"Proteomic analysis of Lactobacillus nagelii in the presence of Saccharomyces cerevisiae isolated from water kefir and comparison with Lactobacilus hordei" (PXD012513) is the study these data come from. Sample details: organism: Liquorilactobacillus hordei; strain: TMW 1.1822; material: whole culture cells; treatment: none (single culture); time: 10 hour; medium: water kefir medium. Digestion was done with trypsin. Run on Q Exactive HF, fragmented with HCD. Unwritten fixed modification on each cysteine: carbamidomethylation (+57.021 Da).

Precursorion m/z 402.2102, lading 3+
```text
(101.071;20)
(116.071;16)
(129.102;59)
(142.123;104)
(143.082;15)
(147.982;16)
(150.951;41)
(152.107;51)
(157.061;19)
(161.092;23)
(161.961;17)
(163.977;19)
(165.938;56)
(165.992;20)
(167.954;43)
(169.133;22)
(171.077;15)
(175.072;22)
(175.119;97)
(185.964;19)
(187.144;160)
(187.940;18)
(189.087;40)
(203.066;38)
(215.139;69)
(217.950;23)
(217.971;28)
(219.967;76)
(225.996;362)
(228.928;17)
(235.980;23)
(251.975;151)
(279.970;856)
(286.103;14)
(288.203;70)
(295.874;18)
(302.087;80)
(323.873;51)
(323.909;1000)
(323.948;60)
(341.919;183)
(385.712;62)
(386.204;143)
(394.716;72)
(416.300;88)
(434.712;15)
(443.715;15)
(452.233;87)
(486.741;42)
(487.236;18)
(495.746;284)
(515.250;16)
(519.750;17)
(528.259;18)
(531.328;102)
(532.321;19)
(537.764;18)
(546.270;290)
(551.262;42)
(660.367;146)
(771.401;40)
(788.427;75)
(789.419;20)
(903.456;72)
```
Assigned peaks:
  101.071 Imm-Q
  175.119 y1+
  187.144 a2+
  215.139 b2+
  288.203 y2+
  385.712 y6-H2O++
  386.204 y6-NH3++
  394.716 y6++
  416.300 y3+
  443.715 y7-NH3++
  452.233 y7++
  486.741 y8-H2O++
  487.236 y8-NH3++
  495.746 y8++
  531.328 y4+
  546.270 y9++
  660.367 y5+
  771.401 y6-NH3+
  788.427 y6+
  903.456 y7+
Assignment: LTSDQEDKIR
Posterior probability: 0.99
Not ruled out: none in contention
PTMs: none
Error: -0.6 ppm
Matched intensity: 34%
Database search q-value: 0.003
Specificity: one end was not made by the enzyme
Order taken from the database: none